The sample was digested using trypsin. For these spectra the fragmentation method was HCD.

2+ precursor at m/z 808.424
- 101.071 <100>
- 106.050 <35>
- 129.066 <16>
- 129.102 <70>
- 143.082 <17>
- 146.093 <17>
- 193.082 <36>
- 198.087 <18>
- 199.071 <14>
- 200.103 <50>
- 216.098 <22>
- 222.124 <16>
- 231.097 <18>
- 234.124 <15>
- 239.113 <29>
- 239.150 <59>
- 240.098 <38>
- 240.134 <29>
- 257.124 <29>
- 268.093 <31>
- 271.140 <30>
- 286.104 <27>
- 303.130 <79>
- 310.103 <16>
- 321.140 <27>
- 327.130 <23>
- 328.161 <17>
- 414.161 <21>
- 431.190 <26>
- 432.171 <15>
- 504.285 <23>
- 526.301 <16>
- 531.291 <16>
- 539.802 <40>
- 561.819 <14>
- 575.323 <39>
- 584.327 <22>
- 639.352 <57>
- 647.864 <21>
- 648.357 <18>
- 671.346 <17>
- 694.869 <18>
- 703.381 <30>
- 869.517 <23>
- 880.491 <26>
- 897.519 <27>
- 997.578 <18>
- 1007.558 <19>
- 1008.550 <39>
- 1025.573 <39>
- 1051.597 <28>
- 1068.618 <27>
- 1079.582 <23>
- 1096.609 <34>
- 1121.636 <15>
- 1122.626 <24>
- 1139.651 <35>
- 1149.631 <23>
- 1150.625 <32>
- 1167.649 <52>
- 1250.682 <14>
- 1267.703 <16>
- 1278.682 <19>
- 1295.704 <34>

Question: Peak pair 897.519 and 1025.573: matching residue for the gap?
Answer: A difference of 128.054 is observed; it matches glutamine (Q), residue mass 128.059.

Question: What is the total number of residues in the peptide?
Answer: A total of 14 residues.

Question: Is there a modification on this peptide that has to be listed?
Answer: No, none.

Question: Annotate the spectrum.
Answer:
106.05 y1
193.08 y2
321.14 y3
671.35 b5
897.52 b7
1025.57 b8
1096.61 b9
1167.65 b10
584.33 b10^2+
1295.70 b11
648.36 b11^2+
303.13 y3-H2O
431.19 y4-H2O
432.17 y4-NH3
239.15 b2-H2O
240.13 b2-NH3
880.49 b7-NH3
1007.56 b8-H2O
1008.55 b8-NH3
504.29 b8-H2O^2+
1079.58 b9-NH3
539.80 b9-H2O^2+
1149.63 b10-H2O
1150.63 b10-NH3
575.32 b10-H2O^2+
1278.68 b11-NH3
639.35 b11-H2O^2+
703.38 b12-H2O^2+
101.07 a1
869.52 a7
997.58 a8
1068.62 a9
1139.65 a10
1267.70 a11
143.08 int. AA
198.09 int. QS-H2O
200.10 int. QA
216.10 int. QS
257.12 int. QQ
271.14 int. QAA
328.16 int. AQQ

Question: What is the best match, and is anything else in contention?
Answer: QKEERLLQAAQQSS
Confidence: firm

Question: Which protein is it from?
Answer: Protein PET100 homolog, mitochondrial (Pet100, P0DJE0), residues 63 to 76.

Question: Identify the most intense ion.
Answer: m/z: 101.071 | Ion: a1 | Description: the first residue (Q), charge 1+, minus CO

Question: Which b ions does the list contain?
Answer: b5, b7, b8, b9, b10 and b11.

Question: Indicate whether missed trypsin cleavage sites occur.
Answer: Yes, 2; the enzyme did not cut after K2 and R5.